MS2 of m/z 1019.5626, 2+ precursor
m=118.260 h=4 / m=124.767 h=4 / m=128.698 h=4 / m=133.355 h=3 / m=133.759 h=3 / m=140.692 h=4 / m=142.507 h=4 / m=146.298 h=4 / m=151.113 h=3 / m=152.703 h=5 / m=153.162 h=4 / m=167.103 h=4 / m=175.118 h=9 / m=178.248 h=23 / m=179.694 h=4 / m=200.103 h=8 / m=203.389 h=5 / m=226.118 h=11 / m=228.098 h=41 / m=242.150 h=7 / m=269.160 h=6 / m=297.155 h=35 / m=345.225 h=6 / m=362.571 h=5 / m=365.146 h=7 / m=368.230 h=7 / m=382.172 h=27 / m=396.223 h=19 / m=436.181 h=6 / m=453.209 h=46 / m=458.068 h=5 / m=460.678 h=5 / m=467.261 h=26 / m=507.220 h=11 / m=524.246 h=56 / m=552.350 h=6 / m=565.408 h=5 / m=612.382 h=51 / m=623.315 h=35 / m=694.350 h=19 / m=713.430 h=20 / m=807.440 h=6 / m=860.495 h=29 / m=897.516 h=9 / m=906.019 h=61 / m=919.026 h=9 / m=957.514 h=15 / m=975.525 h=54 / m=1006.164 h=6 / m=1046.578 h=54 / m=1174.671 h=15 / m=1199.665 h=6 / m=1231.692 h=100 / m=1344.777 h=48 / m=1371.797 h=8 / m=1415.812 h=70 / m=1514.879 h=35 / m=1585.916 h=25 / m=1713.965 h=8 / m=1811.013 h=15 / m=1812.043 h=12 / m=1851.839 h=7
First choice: (+26)-SNPGAAVAIGKWFTPGLGLR [85%]; another sequence or form [15%]
Modifications: an acetaldehyde adduct on the N-terminus; Calculated monoisotopic mass: 2037.1160 Da; Mass error: -2.6 ppm; Bonds covered: 15 of 19; Neutral mass: 2037.111 Da; Residues whose order the peaks leave open: S1-N2, P15-L17, G18-L19
What each peak is: 1231.69 y11; 1415.81 y13; 906.02 y18++; 524.25 b6; 1046.58 y9; 975.53 b11-NH3; 612.38 y6; 1344.78 y12; 453.21 b5; 228.10 b2; 623.32 b7; 297.16 a3; 1514.88 y14; 860.50 y8; 382.17 b4; 467.26 PGAAVA internal; 1585.92 y15; 713.43 y7; 694.35 b8; 396.22 PGAAV internal; 1174.67 y10; 226.12 PGA internal; 507.22 b6-NH3; 175.12 y1; 1713.97 y17; 200.10 a2; 242.15 AAV internal; 365.15 b4-NH3; 345.23 y3; 436.18 b5-NH3; 807.44 b9

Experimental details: Species of origin: Prevotella intermedia ATCC 25611 = DSM 20706. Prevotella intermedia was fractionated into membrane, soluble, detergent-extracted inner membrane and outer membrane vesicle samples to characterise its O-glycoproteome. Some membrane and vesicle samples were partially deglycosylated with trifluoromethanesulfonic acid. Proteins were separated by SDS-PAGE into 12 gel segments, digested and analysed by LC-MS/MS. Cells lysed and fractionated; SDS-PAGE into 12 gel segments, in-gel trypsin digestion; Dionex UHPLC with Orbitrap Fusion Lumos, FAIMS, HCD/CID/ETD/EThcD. Recorded for this sample: strain: ATCC 25611. Cleaved with trypsin. The mass spectrometer used for acquisition was Orbitrap Fusion Lumos.